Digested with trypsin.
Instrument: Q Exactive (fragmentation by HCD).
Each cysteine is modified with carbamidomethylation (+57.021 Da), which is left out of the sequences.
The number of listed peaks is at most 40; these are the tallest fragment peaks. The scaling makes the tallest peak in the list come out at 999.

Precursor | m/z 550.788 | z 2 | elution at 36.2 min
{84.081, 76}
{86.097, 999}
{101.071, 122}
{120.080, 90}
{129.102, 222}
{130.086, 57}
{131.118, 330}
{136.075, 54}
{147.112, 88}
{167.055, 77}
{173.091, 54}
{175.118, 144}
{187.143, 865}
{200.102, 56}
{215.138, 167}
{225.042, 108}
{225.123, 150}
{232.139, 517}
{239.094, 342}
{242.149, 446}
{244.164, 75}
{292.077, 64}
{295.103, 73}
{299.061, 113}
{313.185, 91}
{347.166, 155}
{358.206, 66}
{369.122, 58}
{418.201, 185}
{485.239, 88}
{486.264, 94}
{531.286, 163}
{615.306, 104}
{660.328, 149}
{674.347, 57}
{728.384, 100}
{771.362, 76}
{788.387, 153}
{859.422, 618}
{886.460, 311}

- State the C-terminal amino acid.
  Arginine, written R.

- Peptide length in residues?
  10 residues.

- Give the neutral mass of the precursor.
  Subtract 1.00728 from the m/z and multiply the result by 2: 1099.561 Da.

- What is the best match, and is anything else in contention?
  * LQAQEIAN[Deamidated]GR | firm, 99%

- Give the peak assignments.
  86.10: L/I immonium
101.07: Q immonium
175.12: y1
200.10: QA internal
225.12: b2-NH3
232.14: y2
242.15: b2
313.19: b3
347.17: y3
418.20: y4
485.24: y9-H2O 2+
531.29: y5
660.33: y6
771.36: y7-NH3
788.39: y7
859.42: y8